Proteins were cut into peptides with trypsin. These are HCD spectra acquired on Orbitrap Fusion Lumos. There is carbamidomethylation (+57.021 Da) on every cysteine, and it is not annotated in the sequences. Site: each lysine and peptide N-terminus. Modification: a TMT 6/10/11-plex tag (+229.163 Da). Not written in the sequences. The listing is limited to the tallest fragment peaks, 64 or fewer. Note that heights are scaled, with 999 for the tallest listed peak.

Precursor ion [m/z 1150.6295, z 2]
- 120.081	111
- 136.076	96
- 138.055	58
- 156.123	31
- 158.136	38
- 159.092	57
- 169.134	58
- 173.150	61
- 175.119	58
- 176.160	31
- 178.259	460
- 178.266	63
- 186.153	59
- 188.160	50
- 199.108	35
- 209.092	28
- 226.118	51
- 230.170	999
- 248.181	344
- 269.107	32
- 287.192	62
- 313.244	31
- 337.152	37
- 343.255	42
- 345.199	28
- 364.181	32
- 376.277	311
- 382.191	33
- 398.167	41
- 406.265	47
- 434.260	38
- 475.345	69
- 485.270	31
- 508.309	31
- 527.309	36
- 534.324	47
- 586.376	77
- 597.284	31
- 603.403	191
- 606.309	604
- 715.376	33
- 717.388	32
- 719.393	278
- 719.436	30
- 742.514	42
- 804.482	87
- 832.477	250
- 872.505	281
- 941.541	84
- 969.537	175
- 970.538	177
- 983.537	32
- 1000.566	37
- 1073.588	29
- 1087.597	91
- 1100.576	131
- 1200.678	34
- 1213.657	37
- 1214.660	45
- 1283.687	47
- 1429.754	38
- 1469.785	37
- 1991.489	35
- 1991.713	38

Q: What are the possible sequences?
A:
  GFGDLLHMLSQPGDQVK 0.99

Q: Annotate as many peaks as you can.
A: 376.277: y1; 475.345: y2; 603.403: y3; 872.505: y6; 1000.566: y7; 1087.597: y8; 1200.678: y9; 287.192: b1; 434.260: b2; 606.309: b4; 719.393: b5; 832.477: b6; 969.537: b7; 1100.576: b8; 1213.657: b9; 586.376: y3-17; 983.537: y7-17; 406.265: a2; 804.482: a6; 941.541: a7; 226.118: int QP; 269.107: int HM; 382.191: int LHM; 398.167: int QPGD; 120.081: F immonium; 230.170: intact tag; 970.538: b7 M+1; 1214.660: b9 M+1

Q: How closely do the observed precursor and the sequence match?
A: By calculation the m/z is 1150.6273, which means an error of +1.9 ppm.

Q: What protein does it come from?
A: Serine protease inhibitor A3N (LOC100763955, A0A3L7HN55), residues 116 to 132.